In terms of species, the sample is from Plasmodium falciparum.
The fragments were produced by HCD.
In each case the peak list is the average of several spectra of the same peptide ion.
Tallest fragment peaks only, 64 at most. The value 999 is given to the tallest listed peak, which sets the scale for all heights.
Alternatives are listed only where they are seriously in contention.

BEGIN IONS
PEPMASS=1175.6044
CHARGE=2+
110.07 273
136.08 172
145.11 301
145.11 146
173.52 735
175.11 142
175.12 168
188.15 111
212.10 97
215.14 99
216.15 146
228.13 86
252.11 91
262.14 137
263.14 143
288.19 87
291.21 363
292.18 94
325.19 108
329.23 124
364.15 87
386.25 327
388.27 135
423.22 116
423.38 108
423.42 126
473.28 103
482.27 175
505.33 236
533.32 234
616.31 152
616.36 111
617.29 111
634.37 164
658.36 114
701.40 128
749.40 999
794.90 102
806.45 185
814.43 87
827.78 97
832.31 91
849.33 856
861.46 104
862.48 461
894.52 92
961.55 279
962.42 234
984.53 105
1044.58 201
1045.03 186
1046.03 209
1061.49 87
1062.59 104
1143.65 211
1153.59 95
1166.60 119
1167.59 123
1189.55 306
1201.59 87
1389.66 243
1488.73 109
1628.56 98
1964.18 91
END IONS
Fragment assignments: 175.12 is y1 +R, 849.33 is y6, 962.42 is y7 +L, 1061.49 is y8 +V, 1189.55 is y9 +Q, 1389.66 is y11 +TV, 1488.73 is y12 +V, 216.15 is b1 +[iTRAQ4plex]-A, 329.23 is b2 +L, 386.25 is b3 +G, 533.32 is b4 +F, 634.37 is b5 +T, 749.40 is b6 +D, 862.48 is b7 +I, 961.55 is b8 +V, 1062.59 is b9 +T, 832.31 is y6-NH3, 616.36 is b5-H2O, 1044.58 is b9-H2O, 1143.65 is b10-H2O, 188.15 is a1, 505.33 is a4, 1166.60 is precursor-H2O 2+, 228.13 is internal VQ, 364.15 is internal FTD, 145.11 is intact tag
First choice: [iTRAQ4plex]-ALGFTDIVTVQVLPQC[Carbamidomethyl]EC[Carbamidomethyl]R, 99%
PTMs: an iTRAQ 4-plex tag on the N-terminus, carbamidomethylation on C16 and carbamidomethylation on C18
Chemical formula: C99[13C]3H168N27[15N]O31S2
Monoisotopic mass: 2349.1943 Da
Residues the ladder does not order: P14-C18